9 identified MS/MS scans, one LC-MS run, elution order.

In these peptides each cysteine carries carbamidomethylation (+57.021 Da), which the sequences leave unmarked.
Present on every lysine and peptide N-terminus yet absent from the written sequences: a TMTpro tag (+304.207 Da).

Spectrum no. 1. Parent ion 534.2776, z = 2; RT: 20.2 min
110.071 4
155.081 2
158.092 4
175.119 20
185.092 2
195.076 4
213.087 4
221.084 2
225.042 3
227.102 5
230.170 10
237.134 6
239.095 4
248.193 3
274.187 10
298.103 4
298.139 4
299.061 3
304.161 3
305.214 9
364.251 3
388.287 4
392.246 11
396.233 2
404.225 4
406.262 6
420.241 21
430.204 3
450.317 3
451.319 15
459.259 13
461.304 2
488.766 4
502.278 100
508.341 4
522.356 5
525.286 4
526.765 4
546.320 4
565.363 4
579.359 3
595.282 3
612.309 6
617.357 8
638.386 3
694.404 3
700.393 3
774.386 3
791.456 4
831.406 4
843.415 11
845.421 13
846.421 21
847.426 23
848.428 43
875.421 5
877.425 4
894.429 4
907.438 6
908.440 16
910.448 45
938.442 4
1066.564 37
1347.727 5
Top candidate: SPGAM[Oxidation]ER - 0.90
Modifications: oxidation on M5; Formula: C37[13C]7H75N11[15N]2O15S; Mass error: +0.4 ppm; Bonds covered: 5 of 6; Source protein: Focal adhesion kinase 1 (Ptk2, P34152); Residues: 29-35; Order not fixed by the main ion series: P2-G3
What each peak is: y1 175.119 | y2 304.161 | b1 392.246 | b3 546.320 | b4 617.357 | y1-NH3 158.092 | y6-CH4SO 612.309 | b5-CH4SO 700.393 | b6-H2O 875.421 | a1 364.251 | a2 461.304 | prec-CH4SO++ 502.278 | cleaved tag 305.214

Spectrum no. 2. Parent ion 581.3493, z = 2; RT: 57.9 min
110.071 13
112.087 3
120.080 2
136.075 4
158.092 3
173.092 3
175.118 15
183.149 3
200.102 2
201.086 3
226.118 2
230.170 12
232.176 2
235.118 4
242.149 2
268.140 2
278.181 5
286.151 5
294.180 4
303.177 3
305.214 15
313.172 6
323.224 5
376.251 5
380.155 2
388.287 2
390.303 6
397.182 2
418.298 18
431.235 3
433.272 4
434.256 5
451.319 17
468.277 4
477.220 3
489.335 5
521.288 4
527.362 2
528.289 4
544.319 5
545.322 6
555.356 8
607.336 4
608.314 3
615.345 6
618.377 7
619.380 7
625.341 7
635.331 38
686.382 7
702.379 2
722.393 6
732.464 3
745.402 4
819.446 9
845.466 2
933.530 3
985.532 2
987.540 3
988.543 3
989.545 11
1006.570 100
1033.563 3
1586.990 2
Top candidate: IAELQQR - 0.99
Modifications: only the fixed ones; Formula: C44[13C]7H89N13[15N]2O15; Mass error: +0.2 ppm; Bonds covered: 6 of 6; Source protein: Nuclear mitotic apparatus protein 1 (Numa1, E9Q7G0); Residues: 1902-1908; Order not fixed by the main ion series: none
What each peak is: y1 175.118 | y2 303.177 | y3 431.235 | y4 544.319 | b1 418.298 | b2 489.335 | b3 618.377 | y1-NH3 158.092 | y2-NH3 286.151 | a1 390.303 | immonium R-NH3 112.087 | cleaved tag 305.214

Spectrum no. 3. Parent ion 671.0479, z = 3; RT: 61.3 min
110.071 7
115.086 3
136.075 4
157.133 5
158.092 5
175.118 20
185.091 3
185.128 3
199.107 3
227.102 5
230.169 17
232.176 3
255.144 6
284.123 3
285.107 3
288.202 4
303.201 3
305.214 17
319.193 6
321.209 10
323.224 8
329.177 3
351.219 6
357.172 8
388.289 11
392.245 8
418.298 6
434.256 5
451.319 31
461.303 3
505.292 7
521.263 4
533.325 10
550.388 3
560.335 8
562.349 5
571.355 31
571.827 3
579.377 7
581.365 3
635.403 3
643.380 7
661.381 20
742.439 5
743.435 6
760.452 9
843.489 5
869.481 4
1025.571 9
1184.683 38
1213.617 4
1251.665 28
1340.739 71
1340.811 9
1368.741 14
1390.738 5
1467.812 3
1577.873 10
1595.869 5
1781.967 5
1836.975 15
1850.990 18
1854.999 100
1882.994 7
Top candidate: EAVRPEVGPEVQQLR - 0.99
Modifications: only the fixed ones; Formula: C81[13C]7H148N24[15N]2O27; Mass error: +1.8 ppm; Bonds covered: 10 of 14; Source protein: Kelch-like protein 42 (Klhl42, Q8BFQ9); Residues: 40-54; Order not fixed by the main ion series: V3-R4, P5-E6, V7-G8, P9-E10
What each peak is: y1 175.118 | y2 288.202 | y7 869.481 | y9 1025.571 | y11 1251.665 | y14 1577.873 | b1 434.256 | b2 505.292 | b8++ 571.827 | b10 1368.741 | b11 1467.812 | b12 1595.869 | y1-NH3 158.092 | y12-NH3 1390.738 | b4-NH3 743.435 | a10 1340.739 | int GPE 284.123 | cleaved tag 305.214

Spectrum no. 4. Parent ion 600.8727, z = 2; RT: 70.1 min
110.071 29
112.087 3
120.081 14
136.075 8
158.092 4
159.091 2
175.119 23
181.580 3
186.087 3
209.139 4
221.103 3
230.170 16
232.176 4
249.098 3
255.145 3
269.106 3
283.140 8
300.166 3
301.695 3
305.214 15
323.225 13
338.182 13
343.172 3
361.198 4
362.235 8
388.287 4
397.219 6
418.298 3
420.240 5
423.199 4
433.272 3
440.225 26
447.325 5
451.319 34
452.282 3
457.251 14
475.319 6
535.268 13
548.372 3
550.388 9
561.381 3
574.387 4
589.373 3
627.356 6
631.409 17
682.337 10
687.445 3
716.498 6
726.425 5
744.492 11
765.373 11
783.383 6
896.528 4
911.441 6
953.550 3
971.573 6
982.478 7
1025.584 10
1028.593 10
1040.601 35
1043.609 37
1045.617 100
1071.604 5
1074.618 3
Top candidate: GIVGLPGQR - 0.99
Modifications: only the fixed ones; Formula: C47[13C]7H94N14[15N]2O14; Mass error: -0.2 ppm; Bonds covered: 6 of 8; Source protein: Collagen alpha-1(II) chain (Col2a1, P28481); Residues: 981-989; Order not fixed by the main ion series: P6-Q8
What each peak is: y1 175.119 | y4 457.251 | y6 627.356 | y7 726.425 | b1 362.235 | b2 475.319 | b3 574.387 | b4 631.409 | b5 744.492 | y1-NH3 158.092 | y3-NH3 343.172 | y4-NH3 440.225 | a2 447.325 | a5 716.498 | int PGQ 283.140 | immonium R-NH3 112.087 | cleaved tag 305.214
Probably mixed in: DDFTQAMHVK/3 at m/z 600.66, with y1 451.319 | b2 535.268 | y2 550.388 | b3 682.337 | y3 687.445 | b4 783.383 | b5 911.441 | b6 982.478

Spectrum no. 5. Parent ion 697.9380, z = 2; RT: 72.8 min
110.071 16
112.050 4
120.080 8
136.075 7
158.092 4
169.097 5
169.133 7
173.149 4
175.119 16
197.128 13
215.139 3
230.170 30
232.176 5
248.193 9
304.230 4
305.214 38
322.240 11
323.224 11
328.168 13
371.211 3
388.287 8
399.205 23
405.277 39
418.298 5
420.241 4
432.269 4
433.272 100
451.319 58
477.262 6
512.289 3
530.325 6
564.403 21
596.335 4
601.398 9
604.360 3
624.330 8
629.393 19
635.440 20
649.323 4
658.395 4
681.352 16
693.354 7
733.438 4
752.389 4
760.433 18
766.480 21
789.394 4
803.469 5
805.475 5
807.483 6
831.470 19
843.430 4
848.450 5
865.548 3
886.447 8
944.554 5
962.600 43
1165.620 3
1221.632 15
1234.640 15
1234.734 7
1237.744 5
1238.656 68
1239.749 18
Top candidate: QPVMAIK - 0.99
Modifications: only the fixed ones; Formula: C51[13C]14H113N11[15N]4O15S; Mass error: +0.2 ppm; Bonds covered: 6 of 6; Source protein: Replication protein A 70 kDa DNA-binding subunit (Rpa1, Q8VEE4); Residues: 382-388; Order not fixed by the main ion series: none
What each peak is: y1 451.319 | y2 564.403 | y3 635.440 | y4 766.480 | y5 865.548 | y6 962.600 | b1 433.272 | b2 530.325 | b3 629.393 | b4 760.433 | b5 831.470 | b6 944.554 | a1 405.277 | a3 601.398 | int PV-CO 169.133 | int PV 197.128 | int PVM 328.168 | int PVMA 399.205 | int PVMAI 512.289 | cleaved tag 305.214

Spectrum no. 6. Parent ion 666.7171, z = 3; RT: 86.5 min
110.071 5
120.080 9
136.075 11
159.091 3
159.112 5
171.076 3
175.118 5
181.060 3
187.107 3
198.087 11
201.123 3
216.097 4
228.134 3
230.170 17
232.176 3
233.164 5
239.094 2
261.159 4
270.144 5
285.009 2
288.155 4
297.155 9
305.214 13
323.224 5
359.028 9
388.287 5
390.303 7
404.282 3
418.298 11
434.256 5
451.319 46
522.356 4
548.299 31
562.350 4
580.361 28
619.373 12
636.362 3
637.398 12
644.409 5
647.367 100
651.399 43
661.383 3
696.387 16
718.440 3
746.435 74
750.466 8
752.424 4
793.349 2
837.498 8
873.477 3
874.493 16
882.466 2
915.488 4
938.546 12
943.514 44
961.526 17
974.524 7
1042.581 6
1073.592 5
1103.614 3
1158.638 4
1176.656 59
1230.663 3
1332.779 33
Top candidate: ENVVQSVTSVAEK - 0.99
Modifications: only the fixed ones; Formula: C74[13C]14H150N18[15N]4O29; Mass error: +0.2 ppm; Bonds covered: 12 of 12; Source protein: Gamma-synuclein (Sncg, Q9Z0F7); Residues: 46-58; Order not fixed by the main ion series: none
What each peak is: y1 451.319 | y2 580.361 | y3 651.399 | y4 750.466 | y5 837.498 | y6 938.546 | b1 434.256 | b2 548.299 | b3 647.367 | b4 746.435 | b5 874.493 | b6 961.526 | y2-H2O 562.350 | b6-H2O 943.514 | b7-H2O 1042.581 | b9-H2O 1230.663 | a3 619.373 | a4 718.440 | int SV-CO 159.112 | int SV 187.107 | int QS-H2O 198.087 | int VT 201.123 | int QS 216.097 | int VQ 228.134 | int SVT-H2O 270.144 | int SVT 288.155 | cleaved tag 305.214

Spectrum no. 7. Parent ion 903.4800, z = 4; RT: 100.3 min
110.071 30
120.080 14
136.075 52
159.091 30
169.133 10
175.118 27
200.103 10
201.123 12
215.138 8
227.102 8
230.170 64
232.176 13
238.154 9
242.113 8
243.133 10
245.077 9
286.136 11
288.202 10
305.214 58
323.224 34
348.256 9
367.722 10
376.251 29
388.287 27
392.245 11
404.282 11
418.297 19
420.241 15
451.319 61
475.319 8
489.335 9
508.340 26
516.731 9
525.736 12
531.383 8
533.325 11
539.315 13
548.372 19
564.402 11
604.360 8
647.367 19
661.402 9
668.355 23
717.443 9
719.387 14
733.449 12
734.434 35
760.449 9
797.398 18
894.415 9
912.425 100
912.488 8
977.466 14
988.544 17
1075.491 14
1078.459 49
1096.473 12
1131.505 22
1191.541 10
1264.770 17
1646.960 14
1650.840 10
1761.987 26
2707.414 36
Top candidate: VEGELKGPEVDVDVGDIDIECPEGK - 0.90
Modifications: only the fixed ones; Formula: C138[13C]21H259N31[15N]6O54S; Mass error: +0.1 ppm; Bonds covered: 11 of 24; Source protein: AHNAK nucleoprotein (Ahnak, E9Q616); Residues: 1723-1747; Order not fixed by the main ion series: G3-E4, L5-K6, P8-V10, V12-D13, V14-C21, P22-E23
What each peak is: y1 451.319 | y2 508.340 | y4 734.434 | y4++ 367.722 | b1 404.282 | b2 533.325 | b4 719.387 | b6 1264.770 | b7++ 661.402 | b10 1646.960 | b11 1761.987 | b13++ 988.544 | cleaved tag 305.214

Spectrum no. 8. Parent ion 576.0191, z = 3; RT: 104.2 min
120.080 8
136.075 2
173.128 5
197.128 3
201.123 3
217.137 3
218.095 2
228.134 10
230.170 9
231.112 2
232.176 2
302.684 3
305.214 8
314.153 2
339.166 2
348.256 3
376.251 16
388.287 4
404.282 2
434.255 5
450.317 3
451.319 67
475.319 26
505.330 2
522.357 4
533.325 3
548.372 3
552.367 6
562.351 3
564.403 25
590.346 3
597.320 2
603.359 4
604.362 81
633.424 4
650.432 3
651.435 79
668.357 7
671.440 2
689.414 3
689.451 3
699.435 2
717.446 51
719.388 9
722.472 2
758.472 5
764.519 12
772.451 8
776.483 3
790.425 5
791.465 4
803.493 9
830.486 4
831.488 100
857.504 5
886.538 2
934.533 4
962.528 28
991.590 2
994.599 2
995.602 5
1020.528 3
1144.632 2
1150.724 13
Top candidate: AVELNMISLK - 0.99
Modifications: only the fixed ones; Formula: C65[13C]14H138N14[15N]4O21S; Mass error: -0.1 ppm; Bonds covered: 9 of 9; Source protein: Phosphoserine aminotransferase (Psat1, Q99K85); Residues: 324-333; Order not fixed by the main ion series: none
What each peak is: y1 451.319 | y2 564.403 | y3 651.435 | y4 764.519 | b1 376.251 | b2 475.319 | b3 604.362 | b4 717.446 | b5 831.488 | b6 962.528 | y3-H2O 633.424 | y6-H2O 991.590 | b4-H2O 699.435 | b8-H2O 1144.632 | a1 348.256 | a4 689.451 | a5 803.493 | a6 934.533 | int IS-CO 173.128 | int IS 201.123 | int LN 228.134 | cleaved tag 305.214

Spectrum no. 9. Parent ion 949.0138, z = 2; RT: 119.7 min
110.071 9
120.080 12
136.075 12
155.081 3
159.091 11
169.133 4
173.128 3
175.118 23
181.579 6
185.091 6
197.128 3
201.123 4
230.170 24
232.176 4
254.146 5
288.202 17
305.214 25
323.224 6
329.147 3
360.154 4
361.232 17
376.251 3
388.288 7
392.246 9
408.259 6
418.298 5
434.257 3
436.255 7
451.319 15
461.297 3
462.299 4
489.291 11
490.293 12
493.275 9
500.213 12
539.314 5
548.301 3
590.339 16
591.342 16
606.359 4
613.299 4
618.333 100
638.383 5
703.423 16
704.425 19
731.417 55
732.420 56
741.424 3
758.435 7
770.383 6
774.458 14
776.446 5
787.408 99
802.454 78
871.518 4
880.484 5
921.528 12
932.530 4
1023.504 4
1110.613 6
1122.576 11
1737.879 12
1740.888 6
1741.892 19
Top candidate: MGIYILDPSWEIR - 0.99
Modifications: only the fixed ones; Formula: C82[13C]7H138N18[15N]2O23S; Mass error: -0.5 ppm; Bonds covered: 6 of 12; Source protein: FAT atypical cadherin 1 (Fat1, A0A1L1SQU7); Residues: 60-72; Order not fixed by the main ion series: Y4-D7, P8-E11
What each peak is: y1 175.118 | y2 288.202 | y6 787.408 | b1 436.255 | b2 493.275 | b3 606.359 | b7 1110.613 | y6-NH3 770.383 | a1 408.259 | int PSWE 500.213 | int PSWEI 613.299 | immonium Y 136.075 | immonium W 159.091 | cleaved tag 305.214

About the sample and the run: Organism(s): Mus musculus. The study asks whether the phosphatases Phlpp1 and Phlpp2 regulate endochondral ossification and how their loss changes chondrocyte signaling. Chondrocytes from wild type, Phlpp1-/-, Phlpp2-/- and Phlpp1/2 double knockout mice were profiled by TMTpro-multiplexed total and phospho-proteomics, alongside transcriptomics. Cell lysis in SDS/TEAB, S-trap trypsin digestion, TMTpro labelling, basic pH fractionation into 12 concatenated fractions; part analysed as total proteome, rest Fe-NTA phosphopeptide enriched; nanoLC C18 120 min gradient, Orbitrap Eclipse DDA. The sample: material: chondrocytes; extract: total protein (unenriched); fraction: 03. The peptides come from proteins digested with trypsin.